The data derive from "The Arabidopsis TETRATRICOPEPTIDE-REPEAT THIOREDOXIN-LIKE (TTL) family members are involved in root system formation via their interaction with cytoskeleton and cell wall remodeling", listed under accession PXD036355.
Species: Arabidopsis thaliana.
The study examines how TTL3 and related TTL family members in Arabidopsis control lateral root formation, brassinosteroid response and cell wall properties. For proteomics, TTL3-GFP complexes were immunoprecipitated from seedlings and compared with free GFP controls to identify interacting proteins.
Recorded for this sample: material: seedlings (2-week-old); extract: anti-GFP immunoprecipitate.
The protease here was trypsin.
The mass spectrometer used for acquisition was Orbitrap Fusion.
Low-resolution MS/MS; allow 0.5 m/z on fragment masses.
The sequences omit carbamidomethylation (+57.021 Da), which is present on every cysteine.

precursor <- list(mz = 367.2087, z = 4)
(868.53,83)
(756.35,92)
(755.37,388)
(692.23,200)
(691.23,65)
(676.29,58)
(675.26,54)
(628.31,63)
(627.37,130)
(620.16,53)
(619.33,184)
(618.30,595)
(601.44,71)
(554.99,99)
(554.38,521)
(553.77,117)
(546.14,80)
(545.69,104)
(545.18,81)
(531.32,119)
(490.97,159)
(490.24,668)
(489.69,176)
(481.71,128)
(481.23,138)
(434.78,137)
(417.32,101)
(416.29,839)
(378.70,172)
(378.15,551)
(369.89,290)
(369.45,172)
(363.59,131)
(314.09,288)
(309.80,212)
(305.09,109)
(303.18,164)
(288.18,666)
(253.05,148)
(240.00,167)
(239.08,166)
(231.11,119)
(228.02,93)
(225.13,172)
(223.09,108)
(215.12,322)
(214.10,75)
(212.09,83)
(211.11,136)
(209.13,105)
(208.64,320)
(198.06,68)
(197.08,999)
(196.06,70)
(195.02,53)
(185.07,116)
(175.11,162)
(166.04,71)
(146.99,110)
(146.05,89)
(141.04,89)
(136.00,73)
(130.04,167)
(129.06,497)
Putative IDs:
* ELVQQIHSDIRK (very high)
Elemental formula: C63H108N20O20 | Calculated mass: 1464.8049 Da | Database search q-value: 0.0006 | Observed mass: 1464.806 Da
Ions assigned:
(868.53,83) = y7
(756.35,92) = y6 13C
(755.37,388) = y6
(692.23,200) = unassigned
(691.23,65) = unassigned
(676.29,58) = unassigned
(675.26,54) = unassigned
(628.31,63) = unassigned
(627.37,130) = unassigned
(620.16,53) = unassigned
(619.33,184) = y5 13C
(618.30,595) = y5
(601.44,71) = y5-17
(554.99,99) = unassigned
(554.38,521) = unassigned
(553.77,117) = unassigned
(546.14,80) = unassigned
(545.69,104) = unassigned
(545.18,81) = unassigned
(531.32,119) = y4
(490.97,159) = unassigned
(490.24,668) = unassigned
(489.69,176) = unassigned
(481.71,128) = unassigned
(481.23,138) = unassigned
(434.78,137) = y7^2
(417.32,101) = y3 13C
(416.29,839) = y3
(378.70,172) = unassigned
(378.15,551) = y6^2
(369.89,290) = unassigned
(369.45,172) = unassigned
(363.59,131) = unassigned
(314.09,288) = a3
(309.80,212) = y5^2
(305.09,109) = unassigned
(303.18,164) = y2
(288.18,666) = unassigned
(253.05,148) = unassigned
(240.00,167) = unassigned
(239.08,166) = unassigned
(231.11,119) = unassigned
(228.02,93) = unassigned
(225.13,172) = b2-18
(223.09,108) = unassigned
(215.12,322) = a2
(214.10,75) = unassigned
(212.09,83) = unassigned
(211.11,136) = unassigned
(209.13,105) = unassigned
(208.64,320) = y3^2
(198.06,68) = unassigned
(197.08,999) = unassigned
(196.06,70) = unassigned
(195.02,53) = unassigned
(185.07,116) = unassigned
(175.11,162) = unassigned
(166.04,71) = unassigned
(146.99,110) = y1
(146.05,89) = unassigned
(141.04,89) = unassigned
(136.00,73) = unassigned
(130.04,167) = unassigned
(129.06,497) = y1-18